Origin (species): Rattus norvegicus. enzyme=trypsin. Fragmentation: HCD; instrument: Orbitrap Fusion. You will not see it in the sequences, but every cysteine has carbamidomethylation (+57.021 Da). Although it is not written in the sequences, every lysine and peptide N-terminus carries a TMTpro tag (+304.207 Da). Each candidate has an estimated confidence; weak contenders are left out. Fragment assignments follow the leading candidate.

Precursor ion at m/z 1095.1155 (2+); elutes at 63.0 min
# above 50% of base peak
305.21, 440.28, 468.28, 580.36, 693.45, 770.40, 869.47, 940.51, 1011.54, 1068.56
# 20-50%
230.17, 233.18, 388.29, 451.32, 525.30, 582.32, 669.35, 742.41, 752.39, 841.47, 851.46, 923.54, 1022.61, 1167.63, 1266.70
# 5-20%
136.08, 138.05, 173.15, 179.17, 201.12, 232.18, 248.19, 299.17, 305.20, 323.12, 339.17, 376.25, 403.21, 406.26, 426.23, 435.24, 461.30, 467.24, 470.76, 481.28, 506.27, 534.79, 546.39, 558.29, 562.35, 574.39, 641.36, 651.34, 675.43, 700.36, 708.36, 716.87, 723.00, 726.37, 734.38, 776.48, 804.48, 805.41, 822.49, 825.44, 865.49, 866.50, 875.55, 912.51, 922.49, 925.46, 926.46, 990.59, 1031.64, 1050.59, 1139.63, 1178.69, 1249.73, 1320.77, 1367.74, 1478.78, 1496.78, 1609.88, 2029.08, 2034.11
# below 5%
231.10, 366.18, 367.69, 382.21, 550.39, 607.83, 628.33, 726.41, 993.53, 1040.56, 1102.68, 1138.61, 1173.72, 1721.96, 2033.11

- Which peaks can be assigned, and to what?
  580.36 y2, 693.45 y3, 822.49 y4, 923.54 y5, 1022.61 y6, 1178.69 y8, 1249.73 y9, 1320.77 y10, 1721.96 y15, 468.28 b1, 525.30 b2, 582.32 b3, 669.35 b4, 770.40 b5, 869.47 b6, 940.51 b7, 1011.54 b8, 1068.56 b9, 1167.63 b10, 1266.70 b11, 1367.74 b12, 1496.78 b13, 1609.88 b14, 562.35 y2-H2O, 675.43 y3-H2O, 804.48 y4-H2O, 651.34 b4-H2O, 752.39 b5-H2O, 851.46 b6-H2O, 922.49 b7-H2O, 993.53 b8-H2O, 1478.78 b13-H2O, 440.28 a1, 641.36 a4, 742.41 a5, 841.47 a6, 912.51 a7, 1139.63 a10, 201.12 int TV, 231.10 int TE, 299.17 int VAAG, 546.39 int IK, 776.48 int TEIK, 136.08 immonium Y, 305.21 cleaved tag

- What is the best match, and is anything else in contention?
  - YGGSTVAAGVVTEIKE: 99%

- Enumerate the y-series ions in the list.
  y2, y3, y4, y5, y6, y8, y9, y10 and y15.

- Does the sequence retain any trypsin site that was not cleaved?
  1, located after K15.

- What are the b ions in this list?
  b1, b2, b3, b4, b5, b6, b7, b8, b9, b10, b11, b12, b13 and b14.